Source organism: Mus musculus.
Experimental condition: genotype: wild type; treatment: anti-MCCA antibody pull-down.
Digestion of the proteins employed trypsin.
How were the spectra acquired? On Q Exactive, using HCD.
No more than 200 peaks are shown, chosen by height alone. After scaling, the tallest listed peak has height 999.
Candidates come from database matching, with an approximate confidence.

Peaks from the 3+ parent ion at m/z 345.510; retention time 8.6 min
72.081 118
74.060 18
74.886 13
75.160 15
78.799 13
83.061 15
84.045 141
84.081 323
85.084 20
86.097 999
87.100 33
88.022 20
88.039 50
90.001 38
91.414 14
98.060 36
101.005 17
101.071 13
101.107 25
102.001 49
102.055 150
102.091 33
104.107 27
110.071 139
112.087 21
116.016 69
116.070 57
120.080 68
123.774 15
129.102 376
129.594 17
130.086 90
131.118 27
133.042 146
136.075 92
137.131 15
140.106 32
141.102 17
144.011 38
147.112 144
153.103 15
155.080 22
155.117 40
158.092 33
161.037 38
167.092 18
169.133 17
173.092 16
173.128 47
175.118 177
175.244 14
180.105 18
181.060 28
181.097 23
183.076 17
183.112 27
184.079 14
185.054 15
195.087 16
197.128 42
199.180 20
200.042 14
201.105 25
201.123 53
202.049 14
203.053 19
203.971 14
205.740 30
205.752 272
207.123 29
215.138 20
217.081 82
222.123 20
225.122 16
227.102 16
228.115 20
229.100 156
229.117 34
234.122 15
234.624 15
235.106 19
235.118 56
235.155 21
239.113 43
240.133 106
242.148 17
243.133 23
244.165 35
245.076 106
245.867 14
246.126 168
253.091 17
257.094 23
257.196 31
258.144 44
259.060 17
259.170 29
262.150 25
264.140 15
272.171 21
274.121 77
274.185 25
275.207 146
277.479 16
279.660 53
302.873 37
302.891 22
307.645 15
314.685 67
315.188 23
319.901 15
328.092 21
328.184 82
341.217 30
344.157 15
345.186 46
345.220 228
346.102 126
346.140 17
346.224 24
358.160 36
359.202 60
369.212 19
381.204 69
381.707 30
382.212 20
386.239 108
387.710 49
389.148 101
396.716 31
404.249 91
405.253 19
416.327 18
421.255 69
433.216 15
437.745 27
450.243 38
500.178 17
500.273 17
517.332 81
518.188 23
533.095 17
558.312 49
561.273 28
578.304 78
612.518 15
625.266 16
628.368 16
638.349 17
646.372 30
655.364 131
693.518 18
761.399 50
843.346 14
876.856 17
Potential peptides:
1. C(cam)LDEIEKK (confidence 0.99)
PTMs: carbamidomethylation on C1 | Calculated monoisotopic mass: 1033.5114 Da | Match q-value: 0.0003 | Protein match: Dystrophin (Dmd, P11531) | Location: 1894-1901 | Stretches of unproven order: none
Marked peaks: 74.060 y1++, 84.045 immonium E-H2O, 84.081 immonium K-NH3, 85.084 immonium K-NH3 M+1, 86.097 immonium L/I, 87.100 immonium L/I M+1, 88.039 immonium D, 101.107 immonium K, 102.055 immonium E, 129.102 y1-H2O+, 129.594 y2-NH3++, 130.086 y1-NH3+, 133.042 a1+, 147.112 y1+, 246.126 a2+, 257.196 y2-H2O+, 259.170 y4++, 274.121 b2+, 275.207 y2+, 314.685 y5-H2O++, 315.188 y5-H2O++ M+1, 358.160 LDE internal, 381.204 y6++, 381.707 y6++ M+1, 382.212 y6++ M+2, 386.239 y3-H2O+, 389.148 b3+, 404.249 y3+, 405.253 y3+ M+1, 437.745 y7++, 500.178 b4-H2O+, 500.273 EIEK internal, 517.332 y4+, 518.188 b4+, 628.368 y5-H2O+, 646.372 y5+, 761.399 y6+